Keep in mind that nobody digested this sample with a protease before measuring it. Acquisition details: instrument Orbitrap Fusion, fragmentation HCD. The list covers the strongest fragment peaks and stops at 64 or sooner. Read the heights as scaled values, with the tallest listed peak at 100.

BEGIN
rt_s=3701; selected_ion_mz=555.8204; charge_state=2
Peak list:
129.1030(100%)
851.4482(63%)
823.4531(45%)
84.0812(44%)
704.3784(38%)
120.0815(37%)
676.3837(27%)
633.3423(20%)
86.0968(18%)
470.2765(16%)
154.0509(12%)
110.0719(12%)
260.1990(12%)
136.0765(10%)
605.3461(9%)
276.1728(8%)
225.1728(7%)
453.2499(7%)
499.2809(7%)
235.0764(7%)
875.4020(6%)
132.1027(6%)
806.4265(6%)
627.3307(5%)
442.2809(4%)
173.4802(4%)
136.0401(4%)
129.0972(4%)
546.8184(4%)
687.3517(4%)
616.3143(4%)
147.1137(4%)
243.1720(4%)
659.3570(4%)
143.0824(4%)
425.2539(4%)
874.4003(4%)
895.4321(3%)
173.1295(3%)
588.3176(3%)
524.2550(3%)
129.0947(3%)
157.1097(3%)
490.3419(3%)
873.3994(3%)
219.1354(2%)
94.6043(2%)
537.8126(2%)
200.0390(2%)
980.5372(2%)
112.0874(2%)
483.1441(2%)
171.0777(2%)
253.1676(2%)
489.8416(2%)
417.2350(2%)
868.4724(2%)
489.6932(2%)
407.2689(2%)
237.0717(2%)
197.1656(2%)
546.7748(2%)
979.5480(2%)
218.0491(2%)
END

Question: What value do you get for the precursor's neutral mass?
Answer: 1109.626 Da = 2 × (m/z − 1.00728).

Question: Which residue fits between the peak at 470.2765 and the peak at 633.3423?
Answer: The gap is 163.0658, which matches tyrosine (Y), residue mass 163.0633.

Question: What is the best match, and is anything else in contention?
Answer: RIAEYAFKL [high]

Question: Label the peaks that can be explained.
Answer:
imm. K-NH3: 84.0812
imm. L/I: 86.0968
imm. R-NH3: 112.0874
imm. F: 120.0815
y1: 132.1027
imm. Y: 136.0765
y2-NH3: 243.1720
b2-NH3: 253.1676
y2: 260.1990
y3: 407.2689
a4: 442.2809
b4-NH3: 453.2499
b4: 470.2765
prec-H2O^2+: 546.8184
a5: 605.3461
b5-NH3: 616.3143
b5: 633.3423
a6: 676.3837
b6-NH3: 687.3517
b6: 704.3784
a7: 823.4531
b7: 851.4482
b8: 979.5480

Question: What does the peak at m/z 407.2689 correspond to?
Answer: It is y3 at m/z 407.2689: the last 3 residues (FKL), charge 1+.

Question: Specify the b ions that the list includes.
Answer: b4, b5, b6, b7 and b8.

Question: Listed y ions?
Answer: y1, y2 and y3.

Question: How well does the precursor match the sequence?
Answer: Expected m/z 555.8189; deviation +2.6 ppm.